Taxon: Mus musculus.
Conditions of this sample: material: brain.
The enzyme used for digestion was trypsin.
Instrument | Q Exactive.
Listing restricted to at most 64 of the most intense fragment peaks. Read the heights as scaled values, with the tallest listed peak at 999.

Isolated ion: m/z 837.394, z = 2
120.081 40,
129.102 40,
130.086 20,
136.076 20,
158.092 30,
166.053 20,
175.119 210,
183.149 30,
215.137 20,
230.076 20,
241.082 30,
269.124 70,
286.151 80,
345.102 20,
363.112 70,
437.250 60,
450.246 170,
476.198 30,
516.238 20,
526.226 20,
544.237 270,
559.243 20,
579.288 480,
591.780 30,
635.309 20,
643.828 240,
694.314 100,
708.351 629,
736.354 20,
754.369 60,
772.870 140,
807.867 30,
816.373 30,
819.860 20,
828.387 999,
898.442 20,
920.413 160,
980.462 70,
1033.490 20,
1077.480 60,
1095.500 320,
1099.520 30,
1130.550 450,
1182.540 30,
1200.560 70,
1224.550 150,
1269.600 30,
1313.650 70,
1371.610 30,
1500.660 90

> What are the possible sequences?
1. EEERPLPEN[Deamidated]EFQR	99%

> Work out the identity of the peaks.
imm. F at 120.081, y1-NH3 at 158.092, y1 at 175.119, b2-H2O at 241.082, y2-NH3 at 286.151, y3 at 450.246, a4 at 516.238, b4-H2O at 526.226, b4 at 544.237, y4 at 579.288, y10-NH3++ at 635.309, y10++ at 643.828, y5 at 694.314, y11++ at 708.351, b6-H2O at 736.354, b6 at 754.369, y12++ at 772.870, p-H2O++ at 828.387, y7 at 920.413, b8 at 980.462, y8 at 1033.490, b9-H2O at 1077.480, b9 at 1095.500, y9 at 1130.550, b10 at 1224.550, b11 at 1371.610